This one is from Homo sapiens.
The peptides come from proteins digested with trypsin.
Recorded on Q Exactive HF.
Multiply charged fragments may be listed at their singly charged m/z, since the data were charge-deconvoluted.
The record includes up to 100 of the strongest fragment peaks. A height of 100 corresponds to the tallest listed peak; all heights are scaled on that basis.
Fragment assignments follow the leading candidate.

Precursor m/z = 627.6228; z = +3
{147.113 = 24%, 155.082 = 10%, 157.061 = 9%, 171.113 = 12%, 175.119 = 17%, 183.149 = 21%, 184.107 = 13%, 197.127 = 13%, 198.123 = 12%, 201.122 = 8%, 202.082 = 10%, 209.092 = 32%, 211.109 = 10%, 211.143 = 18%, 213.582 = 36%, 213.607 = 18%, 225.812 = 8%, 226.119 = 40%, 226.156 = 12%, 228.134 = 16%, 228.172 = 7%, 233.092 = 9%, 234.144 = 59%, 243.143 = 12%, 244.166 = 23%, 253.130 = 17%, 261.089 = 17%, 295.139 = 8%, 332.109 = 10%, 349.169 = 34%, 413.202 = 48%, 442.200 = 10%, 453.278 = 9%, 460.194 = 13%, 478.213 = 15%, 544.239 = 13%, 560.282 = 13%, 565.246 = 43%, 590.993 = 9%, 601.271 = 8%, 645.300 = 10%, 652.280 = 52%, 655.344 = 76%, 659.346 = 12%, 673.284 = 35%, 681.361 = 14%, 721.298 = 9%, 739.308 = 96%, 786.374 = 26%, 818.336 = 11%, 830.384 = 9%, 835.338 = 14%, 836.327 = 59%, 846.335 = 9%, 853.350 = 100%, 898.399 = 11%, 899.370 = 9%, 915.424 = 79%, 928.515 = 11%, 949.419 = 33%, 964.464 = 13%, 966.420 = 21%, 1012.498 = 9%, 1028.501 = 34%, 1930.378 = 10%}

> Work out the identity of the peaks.
147.11: y_1 +K, 234.14: y_2 +S, 349.17: y_3 +D, 478.21: y_4 +E, 565.25: y_5 +S, 652.28: y_6 +S, 739.31: y_7 +S, 853.35: y_8 +N, 966.42: y_9 +L, 243.14: b_2 +NK, 453.28: b_4 +PL, 655.34: b_6 +SD, 786.37: b_7 +M, 915.42: b_8 +E, 1028.50: b_9 +L, 721.30: y_7-H2O, 835.34: y_8-H2O, 836.33: y_8-NH3, 949.42: y_9-NH3, 226.12: b_2-NH3, 898.40: b_8-NH3, 183.15: int PL-CO, 201.12: int LS, 202.08: int NS, 211.14: int PL, 226.16: int KP, 228.13: int LN, 261.09: int ME, 332.11: int SED, 413.20: int PLSD, 544.24: int PLSDM, 673.28: int PLSDME

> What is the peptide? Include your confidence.
* NKPLSDMELNSSSEDSK | 99%

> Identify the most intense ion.
m/z 853.350 is identified as y_8, representing the last 8 residues (NSSSEDSK), charge 1+.

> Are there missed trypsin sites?
Missed cleavages: none.